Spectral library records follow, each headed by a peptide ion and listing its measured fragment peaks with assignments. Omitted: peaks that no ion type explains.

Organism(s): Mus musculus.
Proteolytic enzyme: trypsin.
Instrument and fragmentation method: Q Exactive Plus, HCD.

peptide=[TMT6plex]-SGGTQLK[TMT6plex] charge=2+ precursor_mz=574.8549
230.169,100 [whole tag];
376.274,28 [y1];
403.249,4 [a3];
431.244,10 [b3];
489.358,13 [y2];
504.297,4 [a4];
532.291,8 [b4];
565.850,4 [p-18^2+];
566.343,11 [p-17^2+];
600.390,2 [y3-17];
617.418,4 [y3];
632.353,3 [a5];
642.338,3 [b5-18];
660.349,16 [b5];
718.465,4 [y4];
745.436,3 [a6];
773.431,6 [b6]
P(correct): 90%

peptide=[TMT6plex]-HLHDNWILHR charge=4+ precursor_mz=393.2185
110.071,100 [imm. H];
156.592,11 [y2^2+];
157.108,7 [y1-18];
158.092,13 [y1-17];
159.091,87 [imm. W];
175.118,87 [y1];
184.117,4 [b1^2+];
223.154,9 [LH-28 internal];
230.169,48 [whole tag];
251.149,23 [LH internal];
253.092,13 [HD internal];
294.166,7 [y2-18];
295.150,13 [y2-17];
309.188,25 [b3^2+];
312.176,53 [y2];
339.233,12 [a1];
366.701,68 [b4^2+];
367.134,8 [HDN internal];
367.227,65 [b1];
408.233,7 [y3-17];
415.212,5 [b5-17^2+];
423.722,77 [b5^2+];
425.259,88 [y3];
452.316,8 [a2];
480.311,40 [b2];
516.761,11 [b6^2+];
538.342,12 [y4];
617.367,5 [b3];
732.395,7 [b4];
846.435,5 [b5]
P(correct): 99%

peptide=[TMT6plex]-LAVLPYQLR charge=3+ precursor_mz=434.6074
136.075,12 [imm. Y];
158.092,11 [y1-17];
175.118,22 [y1];
230.169,45 [whole tag];
233.126,13 [PY-28 internal];
261.122,4 [PY internal];
292.127,9 [YQ internal];
315.258,5 [a1];
338.690,13 [y5^2+];
343.252,30 [b1];
386.295,11 [a2];
389.180,15 [PYQ internal];
414.289,100 [b2];
416.259,12 [y3];
485.361,15 [a3];
513.357,84 [b3];
579.322,34 [y4];
626.440,8 [b4];
676.374,54 [y5]
P(correct): 99%